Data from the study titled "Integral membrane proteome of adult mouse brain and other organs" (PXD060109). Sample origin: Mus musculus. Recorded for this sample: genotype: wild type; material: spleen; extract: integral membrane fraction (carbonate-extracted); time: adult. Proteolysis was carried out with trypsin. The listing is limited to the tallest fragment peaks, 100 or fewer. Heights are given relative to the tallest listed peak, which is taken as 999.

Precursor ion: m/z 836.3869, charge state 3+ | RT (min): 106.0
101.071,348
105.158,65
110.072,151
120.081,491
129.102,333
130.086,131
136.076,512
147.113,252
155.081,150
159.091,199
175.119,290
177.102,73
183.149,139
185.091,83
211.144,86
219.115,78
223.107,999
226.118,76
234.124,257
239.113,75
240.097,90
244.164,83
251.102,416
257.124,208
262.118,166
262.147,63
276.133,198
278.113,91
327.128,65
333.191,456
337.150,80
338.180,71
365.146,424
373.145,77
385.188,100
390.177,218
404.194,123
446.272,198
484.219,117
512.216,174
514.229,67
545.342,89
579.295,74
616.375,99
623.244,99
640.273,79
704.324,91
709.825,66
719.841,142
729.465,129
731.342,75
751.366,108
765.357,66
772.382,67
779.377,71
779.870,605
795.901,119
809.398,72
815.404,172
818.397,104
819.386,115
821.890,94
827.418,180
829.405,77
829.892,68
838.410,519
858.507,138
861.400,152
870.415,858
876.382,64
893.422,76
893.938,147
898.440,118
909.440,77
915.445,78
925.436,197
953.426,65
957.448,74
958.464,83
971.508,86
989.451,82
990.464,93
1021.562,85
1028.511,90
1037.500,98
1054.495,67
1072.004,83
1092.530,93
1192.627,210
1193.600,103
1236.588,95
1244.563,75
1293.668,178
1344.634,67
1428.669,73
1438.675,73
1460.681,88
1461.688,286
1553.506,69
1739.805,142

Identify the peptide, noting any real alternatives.
SYNFQQPGFTSGTGHFTAM(ox)VWK (99%)

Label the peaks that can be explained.
101.071 imm. Q, 110.072 imm. H, 120.081 imm. F, 129.102 y1-H2O, 130.086 y1-NH3, 136.076 imm. Y, 147.113 y1, 155.081 internal PG, 159.091 imm. W, 223.107 a2, 226.118 internal QP, 234.124 internal NF-CO, 251.102 b2, 257.124 internal QQ, 262.118 internal NF, 276.133 internal FQ, 278.113 internal YN, 333.191 y2, 337.150 a3, 365.146 b3, 390.177 internal NFQ, 404.194 internal FQQ, 484.219 a4, 512.216 b4, 579.295 y4, 623.244 b5-NH3, 640.273 b5, 719.841 y13++, 821.890 y15++, 838.410 y16-CH4SO++, 861.400 y16-H2O++, 870.415 y16++, 898.440 y7, 925.436 y17-H2O++, 971.508 y8-CH4SO, 1072.004 y19++, 1092.530 y9, 1438.675 y13, 1739.805 y16

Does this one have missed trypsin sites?
Count: 0.

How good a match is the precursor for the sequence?
The error is +0.5 ppm, given a calculated m/z of 836.3865.